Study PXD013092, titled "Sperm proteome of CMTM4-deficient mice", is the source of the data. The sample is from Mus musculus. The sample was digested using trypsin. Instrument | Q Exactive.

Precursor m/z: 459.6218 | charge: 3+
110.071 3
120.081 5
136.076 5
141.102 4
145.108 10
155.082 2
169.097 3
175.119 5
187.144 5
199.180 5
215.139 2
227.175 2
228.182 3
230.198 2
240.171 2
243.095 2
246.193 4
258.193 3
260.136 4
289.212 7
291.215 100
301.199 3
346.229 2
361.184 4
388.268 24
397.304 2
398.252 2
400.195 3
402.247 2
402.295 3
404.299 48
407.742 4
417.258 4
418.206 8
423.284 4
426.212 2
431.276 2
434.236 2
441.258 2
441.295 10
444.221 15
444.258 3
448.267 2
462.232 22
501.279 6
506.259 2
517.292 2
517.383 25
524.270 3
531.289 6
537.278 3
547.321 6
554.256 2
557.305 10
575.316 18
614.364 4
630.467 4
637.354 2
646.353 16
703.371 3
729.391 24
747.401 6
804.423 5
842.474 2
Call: (itraq4)-DTTIATILLK(itraq4)
Estimated probability: 0.90
Modifications: an iTRAQ 4-plex tag on the N-terminus and an iTRAQ 4-plex tag on K10
Elemental formula: C57[13C]6H113N13[15N]2O18
Bonds covered: 9 of 9
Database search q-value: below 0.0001
Organism: Mus musculus
Stretches of unproven order: none
Marked peaks: y1 291.22 | y2 404.30 | y3 517.38 | y4 630.47 | b1 260.14 | b2 361.18 | b3 462.23 | b4 575.32 | b5 646.35 | b6 747.40 | b3-H2O 444.22 | b4-H2O 557.31 | b6-H2O 729.39 | b7-H2O 842.47 | a3 434.24 | a4 547.32 | internal TI-CO 187.14 | internal IL-CO 199.18 | internal TI 215.14 | internal IL 227.18 | tag ion 145.11